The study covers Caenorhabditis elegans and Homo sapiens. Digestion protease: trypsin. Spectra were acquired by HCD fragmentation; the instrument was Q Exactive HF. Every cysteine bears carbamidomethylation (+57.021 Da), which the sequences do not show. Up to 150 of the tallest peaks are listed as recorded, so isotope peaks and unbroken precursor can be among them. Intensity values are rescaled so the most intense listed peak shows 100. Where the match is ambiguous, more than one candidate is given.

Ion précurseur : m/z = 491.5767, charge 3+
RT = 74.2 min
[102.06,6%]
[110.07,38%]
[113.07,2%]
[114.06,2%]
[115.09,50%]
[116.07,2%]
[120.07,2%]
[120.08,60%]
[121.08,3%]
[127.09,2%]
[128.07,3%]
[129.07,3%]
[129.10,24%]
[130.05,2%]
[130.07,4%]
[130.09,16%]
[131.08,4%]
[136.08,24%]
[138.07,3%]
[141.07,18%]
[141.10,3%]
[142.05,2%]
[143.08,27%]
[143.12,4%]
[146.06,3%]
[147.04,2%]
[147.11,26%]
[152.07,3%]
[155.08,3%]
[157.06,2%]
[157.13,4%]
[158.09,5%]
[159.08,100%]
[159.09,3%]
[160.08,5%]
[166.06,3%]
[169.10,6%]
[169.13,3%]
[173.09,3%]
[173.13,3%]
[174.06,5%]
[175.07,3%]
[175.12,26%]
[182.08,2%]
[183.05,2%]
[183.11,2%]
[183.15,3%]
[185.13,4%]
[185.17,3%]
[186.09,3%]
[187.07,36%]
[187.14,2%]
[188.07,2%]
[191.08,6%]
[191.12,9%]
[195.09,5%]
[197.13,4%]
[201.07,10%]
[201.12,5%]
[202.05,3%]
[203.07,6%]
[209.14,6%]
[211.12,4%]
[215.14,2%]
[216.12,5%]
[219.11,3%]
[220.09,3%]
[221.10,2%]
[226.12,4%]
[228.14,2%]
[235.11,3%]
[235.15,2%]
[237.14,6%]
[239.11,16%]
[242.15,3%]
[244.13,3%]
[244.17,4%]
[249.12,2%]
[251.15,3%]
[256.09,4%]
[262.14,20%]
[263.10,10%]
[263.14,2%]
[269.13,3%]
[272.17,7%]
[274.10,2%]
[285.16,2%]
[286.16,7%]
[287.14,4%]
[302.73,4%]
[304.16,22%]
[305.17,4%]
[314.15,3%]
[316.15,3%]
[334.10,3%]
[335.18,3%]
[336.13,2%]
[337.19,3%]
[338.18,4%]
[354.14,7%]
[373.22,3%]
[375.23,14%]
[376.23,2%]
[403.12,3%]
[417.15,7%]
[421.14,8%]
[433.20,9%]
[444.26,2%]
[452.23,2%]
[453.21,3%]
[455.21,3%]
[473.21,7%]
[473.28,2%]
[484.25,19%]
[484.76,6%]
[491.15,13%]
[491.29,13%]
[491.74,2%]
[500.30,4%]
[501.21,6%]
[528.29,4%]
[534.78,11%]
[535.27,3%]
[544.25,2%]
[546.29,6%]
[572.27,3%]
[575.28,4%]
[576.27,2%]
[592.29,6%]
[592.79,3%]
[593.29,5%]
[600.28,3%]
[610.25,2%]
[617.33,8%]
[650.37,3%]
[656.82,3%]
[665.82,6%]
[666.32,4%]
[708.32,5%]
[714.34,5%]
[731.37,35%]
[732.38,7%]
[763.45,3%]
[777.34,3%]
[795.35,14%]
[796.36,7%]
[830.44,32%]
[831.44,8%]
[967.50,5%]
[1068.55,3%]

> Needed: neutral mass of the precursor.
The expression (m/z − 1.00728) × 3 evaluates to 1471.708 Da.

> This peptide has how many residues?
13 residues.

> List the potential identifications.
{"AAFDTHVNALEER": "near certain"}

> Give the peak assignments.
102.06 = E immonium; 110.07 = H immonium; 115.09 = a2; 120.08 = F immonium; 121.08 = F immonium M+1; 143.08 = b2; 158.09 = y1-NH3; 175.12 = y1; 285.16 = int(VNA); 286.16 = y2-H2O; 287.14 = y2-NH3; 304.16 = y2; 305.17 = y2 M+1; 336.13 = int(DTH-H2O); 338.18 = int(THV); 354.14 = int(DTH); 433.20 = y3; 452.23 = int(THVN); 453.21 = int(DTHV); 484.25 = y8++; 484.76 = y8++ M+1; 501.21 = int(FDTH); 534.78 = y9++; 535.27 = y9++ M+1; 546.29 = y4; 576.27 = b11-H2O++; 592.29 = y10++; 592.79 = y10++ M+1; 617.33 = y5; 656.82 = y11-H2O++; 665.82 = y11++; 666.32 = y11++ M+1; 714.34 = y6-NH3; 731.37 = y6; 732.38 = y6 M+1; 830.44 = y7; 831.44 = y7 M+1; 967.50 = y8; 1068.55 = y9